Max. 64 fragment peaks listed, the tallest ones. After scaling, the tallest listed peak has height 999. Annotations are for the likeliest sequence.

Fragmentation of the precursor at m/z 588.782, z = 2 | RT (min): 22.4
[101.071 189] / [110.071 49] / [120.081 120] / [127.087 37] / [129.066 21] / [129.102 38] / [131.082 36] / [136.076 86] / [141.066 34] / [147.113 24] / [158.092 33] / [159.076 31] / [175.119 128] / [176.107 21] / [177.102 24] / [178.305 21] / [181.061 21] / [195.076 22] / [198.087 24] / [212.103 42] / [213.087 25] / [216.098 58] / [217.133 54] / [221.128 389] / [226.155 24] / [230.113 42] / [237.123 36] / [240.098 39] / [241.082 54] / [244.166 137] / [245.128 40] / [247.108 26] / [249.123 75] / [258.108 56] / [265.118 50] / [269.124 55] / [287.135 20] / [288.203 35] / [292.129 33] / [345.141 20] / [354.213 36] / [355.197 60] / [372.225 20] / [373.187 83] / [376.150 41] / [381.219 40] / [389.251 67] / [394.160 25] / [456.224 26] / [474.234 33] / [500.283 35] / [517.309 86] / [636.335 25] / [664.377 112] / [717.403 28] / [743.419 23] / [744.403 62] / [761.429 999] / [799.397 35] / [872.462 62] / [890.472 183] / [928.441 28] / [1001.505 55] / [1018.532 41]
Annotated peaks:
147.113 → y1
244.166 → y2
372.225 → y3
636.335 → y5
799.397 → y6
928.441 → y7
249.123 → b2
129.102 → y1-H2O
226.155 → y2-H2O
354.213 → y3-H2O
355.197 → y3-NH3
221.128 → a2
376.150 → int. EYT-H2O
394.160 → int. EYT
101.071 → immonium Q
120.081 → immonium F
136.076 → immonium Y
Ranking: {"TFEYTYQPK": "good"}
Molecular formula: C56H77N11O17
Calculated monoisotopic mass: 1175.5499 Da
Share of listed intensity explained: 30%
Bond coverage: 6 of 8
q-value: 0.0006
Source protein: Calponin-homology (CH) domain-containing protein (O3P69_012876, A0AAW0TUK1)
Position in protein: 532-540
Species: Scylla paramamosain
Specificity: one end was not made by the enzyme

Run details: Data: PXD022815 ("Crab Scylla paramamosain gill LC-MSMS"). In terms of species, the sample is from Scylla paramamosain. Digestion of the proteins employed trypsin. Instrument: Orbitrap Fusion Lumos; fragmentation: HCD.